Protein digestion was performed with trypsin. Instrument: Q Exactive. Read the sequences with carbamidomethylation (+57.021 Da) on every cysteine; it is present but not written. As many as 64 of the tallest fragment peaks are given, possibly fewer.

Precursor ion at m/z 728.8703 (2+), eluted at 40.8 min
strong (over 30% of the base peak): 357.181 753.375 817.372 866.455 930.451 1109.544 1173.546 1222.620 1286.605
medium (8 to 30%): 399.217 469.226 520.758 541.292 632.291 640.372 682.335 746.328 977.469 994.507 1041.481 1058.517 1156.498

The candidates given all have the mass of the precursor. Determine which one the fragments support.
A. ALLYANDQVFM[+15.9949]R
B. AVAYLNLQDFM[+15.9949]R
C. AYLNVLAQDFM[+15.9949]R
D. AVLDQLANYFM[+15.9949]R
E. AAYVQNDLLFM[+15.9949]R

D; AVLDQLANYFM[+15.9949]R. Matched b and y ion counts: 1 for A, 2 for B, 3 for C, 8 for D and 1 for E.

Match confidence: 99%
Ion assignments: int LDQ 357.181; y3 469.226; y4 632.291; b6 640.372; y5-CH4SO 682.335; y5 746.328; y6-CH4SO 753.375; y6 817.372; y7-CH4SO 866.455; y7 930.451; y8-NH3 1041.481; y8 1058.517; y9-CH4SO 1109.544; y9 1173.546